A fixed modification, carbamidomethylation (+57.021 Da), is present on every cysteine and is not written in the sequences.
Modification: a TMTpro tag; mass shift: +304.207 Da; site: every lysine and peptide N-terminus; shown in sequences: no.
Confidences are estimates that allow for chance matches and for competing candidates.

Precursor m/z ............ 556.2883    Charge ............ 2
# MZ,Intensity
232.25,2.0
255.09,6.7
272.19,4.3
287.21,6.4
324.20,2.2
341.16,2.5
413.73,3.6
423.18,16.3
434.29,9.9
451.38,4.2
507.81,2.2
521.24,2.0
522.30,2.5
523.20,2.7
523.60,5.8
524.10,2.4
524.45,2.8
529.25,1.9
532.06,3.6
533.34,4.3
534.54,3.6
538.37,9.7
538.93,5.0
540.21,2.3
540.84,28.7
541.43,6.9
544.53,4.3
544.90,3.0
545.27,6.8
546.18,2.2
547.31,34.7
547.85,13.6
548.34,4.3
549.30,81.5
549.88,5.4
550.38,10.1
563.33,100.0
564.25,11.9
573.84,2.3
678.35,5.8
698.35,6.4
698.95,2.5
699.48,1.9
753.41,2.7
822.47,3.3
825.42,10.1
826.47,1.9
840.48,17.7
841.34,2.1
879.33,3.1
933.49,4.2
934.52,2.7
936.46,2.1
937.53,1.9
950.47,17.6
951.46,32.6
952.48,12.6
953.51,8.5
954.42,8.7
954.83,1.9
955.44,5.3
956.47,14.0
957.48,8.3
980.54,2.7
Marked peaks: 272.19: y2, 563.33: y5, 434.29: b1, 549.30: b2, 753.41: b4, 840.48: b5, 255.09: y2-NH3, 341.16: y3-H2O, 545.27: y5-H2O, 822.47: b5-H2O, 521.24: a2, 547.31: p-H2O^2, 546.18: y5-H2O isotope, 564.25: y5 isotope, 841.34: b5 isotope
Peptide call: EDFGSPR, 98%
Error: -0.9 ppm
Bonds covered: 4 of 6
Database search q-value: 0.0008
Source protein: Integrin beta-5 (ITGB5, P18084)
Position in protein: 52-58
Protein's organism: Homo sapiens
Measured neutral mass: 1110.562 Da
Order not fixed by the main ion series: F3-G4, P6-R7

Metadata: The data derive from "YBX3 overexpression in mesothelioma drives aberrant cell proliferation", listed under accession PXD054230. The biological material was derived from Homo sapiens. Experimental condition: material: cultured cells; extract: OOPS interface (RNA-bound proteins); mixed conditions: mesothelioma patient-derived cell lines 7T, 8T, 13T and healthy primary control cells. Proteins were subjected to digestion with trypsin. Peptides were fragmented with CID and the spectra were recorded on Orbitrap Fusion Lumos. Low-resolution MS/MS; allow 0.5 m/z on fragment masses.